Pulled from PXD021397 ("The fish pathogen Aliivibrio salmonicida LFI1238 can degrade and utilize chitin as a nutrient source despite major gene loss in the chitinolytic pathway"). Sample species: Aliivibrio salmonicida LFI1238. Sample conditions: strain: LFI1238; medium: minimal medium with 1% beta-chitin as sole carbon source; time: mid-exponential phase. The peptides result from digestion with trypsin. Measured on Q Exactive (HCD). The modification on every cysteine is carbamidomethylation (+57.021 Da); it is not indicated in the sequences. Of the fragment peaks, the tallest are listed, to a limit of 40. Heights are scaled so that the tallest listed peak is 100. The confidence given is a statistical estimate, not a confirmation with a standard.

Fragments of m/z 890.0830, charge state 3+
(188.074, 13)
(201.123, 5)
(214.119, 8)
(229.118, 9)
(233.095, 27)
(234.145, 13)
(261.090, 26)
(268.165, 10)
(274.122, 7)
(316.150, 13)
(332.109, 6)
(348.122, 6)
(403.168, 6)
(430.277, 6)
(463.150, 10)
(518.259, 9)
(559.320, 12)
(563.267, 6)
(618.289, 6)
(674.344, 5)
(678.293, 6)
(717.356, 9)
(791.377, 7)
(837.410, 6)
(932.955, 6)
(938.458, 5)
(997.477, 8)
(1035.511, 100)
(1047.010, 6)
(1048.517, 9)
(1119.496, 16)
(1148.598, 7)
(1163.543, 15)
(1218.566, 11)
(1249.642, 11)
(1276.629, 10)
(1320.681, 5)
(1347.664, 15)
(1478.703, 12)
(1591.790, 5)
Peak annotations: y2 +SK 234.145, y5 +EAE 563.267, y6 +D 678.293, y7 +L 791.377, y9 +EK 1048.517, y10 +D 1163.543, y11 +I 1276.629, y12 +A 1347.664, y13 +M 1478.703, y14 +L 1591.790, y16^2 +LC 932.955, y17^2 +E 997.477, y18^2 +V 1047.010, b2 +ME 261.090, b3 +S 348.122, b4 +D 463.150, a2 233.095, int DL-CO 201.123, int DL 229.118, int LC 274.122, int SDL 316.150, int ESD 332.109
Proposed sequence: MESDLVELCLMAIDEKLDEAESK (0.99)
Precursor error: -2.2 ppm; Backbone bonds with an ion: 16 of 22; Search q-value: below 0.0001; Source protein: Phosphoribosylamine--glycine ligase (purD, B6ENA9); Protein positions: 303-325; Neutral mass: 2667.227 Da; Order not fixed by the main ion series: M1-E2, L8-C9, E15-K16, E19-E21, S22-K23